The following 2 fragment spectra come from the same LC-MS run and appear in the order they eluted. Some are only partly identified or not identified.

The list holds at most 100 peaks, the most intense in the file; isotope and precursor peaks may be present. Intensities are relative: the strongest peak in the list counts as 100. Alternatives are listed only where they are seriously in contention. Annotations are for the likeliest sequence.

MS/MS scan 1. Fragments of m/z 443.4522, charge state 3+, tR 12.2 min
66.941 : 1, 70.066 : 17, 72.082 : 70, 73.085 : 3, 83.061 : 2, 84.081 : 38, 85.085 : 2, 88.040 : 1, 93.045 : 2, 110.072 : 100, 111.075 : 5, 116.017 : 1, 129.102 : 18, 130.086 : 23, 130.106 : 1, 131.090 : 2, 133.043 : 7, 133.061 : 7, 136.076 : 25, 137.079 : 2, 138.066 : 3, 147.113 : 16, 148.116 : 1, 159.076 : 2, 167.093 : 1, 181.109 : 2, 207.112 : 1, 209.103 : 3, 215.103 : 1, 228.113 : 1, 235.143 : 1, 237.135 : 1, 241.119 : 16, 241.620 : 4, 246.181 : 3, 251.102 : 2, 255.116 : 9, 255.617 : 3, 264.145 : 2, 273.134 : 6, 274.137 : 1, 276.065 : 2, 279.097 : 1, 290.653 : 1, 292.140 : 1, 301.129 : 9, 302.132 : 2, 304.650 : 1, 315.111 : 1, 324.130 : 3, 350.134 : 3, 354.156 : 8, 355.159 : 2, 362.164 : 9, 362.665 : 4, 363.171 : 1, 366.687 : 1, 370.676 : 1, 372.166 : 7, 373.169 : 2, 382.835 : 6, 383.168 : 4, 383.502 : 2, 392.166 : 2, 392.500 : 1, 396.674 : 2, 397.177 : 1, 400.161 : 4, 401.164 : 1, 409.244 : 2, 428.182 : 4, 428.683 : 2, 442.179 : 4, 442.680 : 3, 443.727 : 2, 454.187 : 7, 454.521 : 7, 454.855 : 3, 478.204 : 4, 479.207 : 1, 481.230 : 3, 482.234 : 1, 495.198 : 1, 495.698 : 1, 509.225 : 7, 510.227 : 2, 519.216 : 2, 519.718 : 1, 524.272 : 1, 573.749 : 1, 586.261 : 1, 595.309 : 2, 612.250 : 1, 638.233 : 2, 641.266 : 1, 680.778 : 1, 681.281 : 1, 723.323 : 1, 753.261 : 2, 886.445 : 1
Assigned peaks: -
Putative peptide: no confident match

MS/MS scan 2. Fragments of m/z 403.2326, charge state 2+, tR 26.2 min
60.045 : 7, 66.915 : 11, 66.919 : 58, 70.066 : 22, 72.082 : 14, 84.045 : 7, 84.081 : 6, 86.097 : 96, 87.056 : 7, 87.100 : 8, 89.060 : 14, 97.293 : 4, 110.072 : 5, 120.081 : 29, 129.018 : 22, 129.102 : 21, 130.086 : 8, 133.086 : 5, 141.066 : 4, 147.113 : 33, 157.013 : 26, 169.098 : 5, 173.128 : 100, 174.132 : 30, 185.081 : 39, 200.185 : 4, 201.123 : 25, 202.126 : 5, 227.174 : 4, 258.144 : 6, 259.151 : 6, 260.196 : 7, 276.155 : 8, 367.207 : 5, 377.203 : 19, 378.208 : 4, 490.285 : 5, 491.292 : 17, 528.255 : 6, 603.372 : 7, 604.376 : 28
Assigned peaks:
y1 147.113
y2 276.155
y1-H2O 129.102
y1-NH3 130.086
y2-H2O 258.144
imm E-H2O 84.045
imm K-NH3 84.081
Putative peptide: KKAMAEK
Certainty: tentative, 50%
Close rivals: none found

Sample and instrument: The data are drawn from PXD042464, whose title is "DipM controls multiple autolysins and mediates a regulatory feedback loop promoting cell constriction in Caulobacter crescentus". Taxonomy: Caulobacter vibrioides. The study maps protein interaction partners of the cell-division regulator DipM and its autolysin targets in Caulobacter crescentus by crosslinking co-immunoprecipitation and mass spectrometry. These runs belong to the SdpA-FLAG bait experiment, in which the FLAG-tagged lytic transglycosylase SdpA is compared with an untagged SdpA control strain. Conditions of this sample: strain: NA1000 derivative; material: cells; extract: anti-FLAG co-immunoprecipitation after formaldehyde crosslinking. Digestion: trypsin. MS instrument: Q Exactive Plus | fragmentation: HCD.